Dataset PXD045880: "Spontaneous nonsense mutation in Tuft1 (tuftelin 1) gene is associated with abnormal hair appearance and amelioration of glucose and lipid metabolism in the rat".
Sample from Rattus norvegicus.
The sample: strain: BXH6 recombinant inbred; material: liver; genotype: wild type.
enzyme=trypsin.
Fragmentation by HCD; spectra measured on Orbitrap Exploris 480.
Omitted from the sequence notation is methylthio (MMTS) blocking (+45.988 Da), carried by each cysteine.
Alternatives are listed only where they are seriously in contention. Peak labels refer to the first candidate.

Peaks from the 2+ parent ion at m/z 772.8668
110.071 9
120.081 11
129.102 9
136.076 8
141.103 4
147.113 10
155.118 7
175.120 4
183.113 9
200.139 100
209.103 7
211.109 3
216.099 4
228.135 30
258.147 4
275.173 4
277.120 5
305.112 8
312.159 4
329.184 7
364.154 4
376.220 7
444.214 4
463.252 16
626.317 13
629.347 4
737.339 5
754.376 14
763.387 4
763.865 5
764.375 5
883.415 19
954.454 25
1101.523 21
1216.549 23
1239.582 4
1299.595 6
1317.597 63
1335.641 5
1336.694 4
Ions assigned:
200.139 → a(2)
1317.597 → y(11)
228.135 → b(2)
954.454 → y(8)
1216.549 → y(10)
1101.523 → y(9)
883.415 → y(7)
463.252 → y(4)
754.376 → y(6)
626.317 → y(5)
120.081 → F immonium
147.113 → y(1)
129.102 → y(1)-H2O
136.076 → Y immonium
329.184 → b(3)
376.220 → y(3)
1299.595 → y(11)-H2O
763.865 → p-H2O++
444.214 → b(4)
258.147 → y(2)-NH3
275.173 → y(2)
312.159 → b(3)-NH3
211.109 → b(2)-NH3
Peptide call: NITDFAEQYSTQK
How sure: high, 99%
Next best: n/a
Modifications: none | Precursor mass error: +2.3 ppm | Taxon: Rattus norvegicus | Measured neutral mass: 1543.719 Da